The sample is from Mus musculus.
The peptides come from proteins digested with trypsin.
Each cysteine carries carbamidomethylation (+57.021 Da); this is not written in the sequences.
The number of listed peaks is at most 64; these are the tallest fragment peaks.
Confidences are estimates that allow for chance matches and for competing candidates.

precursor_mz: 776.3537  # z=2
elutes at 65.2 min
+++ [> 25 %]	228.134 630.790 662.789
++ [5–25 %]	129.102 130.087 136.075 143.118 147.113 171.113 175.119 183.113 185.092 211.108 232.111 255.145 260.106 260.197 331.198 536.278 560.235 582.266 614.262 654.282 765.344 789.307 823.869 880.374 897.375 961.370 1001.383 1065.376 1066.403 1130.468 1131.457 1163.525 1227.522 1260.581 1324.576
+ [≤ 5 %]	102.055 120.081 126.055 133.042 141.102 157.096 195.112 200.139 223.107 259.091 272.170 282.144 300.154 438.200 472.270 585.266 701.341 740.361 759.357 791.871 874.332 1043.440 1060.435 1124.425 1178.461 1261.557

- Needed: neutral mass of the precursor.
  First m/z − 1.00728, then × 2: 1550.693 Da.

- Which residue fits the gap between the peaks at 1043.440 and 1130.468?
  Measured gap 87.028 versus residue mass 87.032: a match to serine (S).

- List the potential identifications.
  LNPPSYDNDM[Oxidation]ELK
Est. probability: 99%
Other contenders: n/a

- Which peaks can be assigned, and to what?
  - 147.113: y1
- 260.197: y2
- 536.278: y4
- 765.344: y6
- 880.374: y7
- 1043.440: y8
- 1130.468: y9
- 1227.522: y10
- 614.262: y10(2+)
- 1324.576: y11
- 662.789: y11(2+)
- 228.134: b2
- 129.102: y1-18
- 130.087: y1-17
- 1163.525: y10-64
- 582.266: y10-64(2+)
- 1260.581: y11-64
- 630.790: y11-64(2+)
- 654.282: y11-17(2+)
- 211.108: b2-17
- 200.139: a2
- 157.096: internal PS-28
- 185.092: internal PS
- 195.112: internal PP
- 282.144: internal PPS
- 560.235: internal PPSYD
- 102.055: Imm-E
- 136.075: Imm-Y

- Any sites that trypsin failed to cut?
  No site was missed.

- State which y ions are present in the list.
  y1, y2, y4, y6, y7, y8, y9, y10 and y11.

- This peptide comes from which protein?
  Lactase/phlorizin hydrolase (Lct, F8VPT3), residues 1224 to 1236.

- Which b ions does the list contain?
  b2.